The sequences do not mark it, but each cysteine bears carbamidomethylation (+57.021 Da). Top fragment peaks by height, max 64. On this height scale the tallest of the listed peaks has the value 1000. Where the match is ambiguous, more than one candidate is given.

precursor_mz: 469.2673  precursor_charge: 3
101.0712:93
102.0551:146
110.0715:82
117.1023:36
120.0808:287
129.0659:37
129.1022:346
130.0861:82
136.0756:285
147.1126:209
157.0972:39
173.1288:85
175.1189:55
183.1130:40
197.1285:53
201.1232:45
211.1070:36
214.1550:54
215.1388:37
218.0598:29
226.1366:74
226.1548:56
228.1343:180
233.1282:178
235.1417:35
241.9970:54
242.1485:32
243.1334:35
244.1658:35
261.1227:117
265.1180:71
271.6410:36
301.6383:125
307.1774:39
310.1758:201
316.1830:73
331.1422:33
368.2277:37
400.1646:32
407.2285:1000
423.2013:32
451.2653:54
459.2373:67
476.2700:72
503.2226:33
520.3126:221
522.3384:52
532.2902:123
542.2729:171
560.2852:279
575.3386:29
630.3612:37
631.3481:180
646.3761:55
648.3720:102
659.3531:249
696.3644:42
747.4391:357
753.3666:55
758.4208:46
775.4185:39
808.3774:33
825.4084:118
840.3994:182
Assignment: KLGCTVVQIPYK
Probability correct: 99%
Chemical formula: C64H108N16O17S
Monoisotopic mass: 1404.7799 Da
Share of listed intensity explained: 68%
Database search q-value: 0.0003
Peak annotations:
m/z 101.07: Q immonium
m/z 129.10: y1-H2O
m/z 130.09: y1-NH3
m/z 136.08: Y immonium
m/z 147.11: y1
m/z 173.13: int. TV-CO
m/z 183.11: int. TV-H2O
m/z 201.12: int. TV
m/z 214.16: int. QI-CO
m/z 218.06: int. GC
m/z 228.13: int. VQ
m/z 233.13: int. PY-CO
m/z 242.15: int. QI
m/z 261.12: int. PY
m/z 271.64: b5-H2O++
m/z 310.18: y2
m/z 331.14: int. LGC
m/z 407.23: y3
m/z 459.24: b4
m/z 520.31: y4
m/z 532.29: a5
m/z 542.27: b5-H2O
m/z 560.29: b5
m/z 631.35: y5-NH3
m/z 648.37: y5
m/z 659.35: b6
m/z 747.44: y6
m/z 758.42: b7

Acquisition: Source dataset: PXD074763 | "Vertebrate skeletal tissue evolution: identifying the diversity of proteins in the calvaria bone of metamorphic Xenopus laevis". Species: Xenopus laevis. Conditions of this sample: material: calvaria bone (frontoparietal); time: stage NF60 (metamorphic tadpole). Cleavage enzyme: trypsin. Recorded on Q Exactive HF-X. Processing: isotope clusters collapsed and converted to charge 1; other peaks left as measured.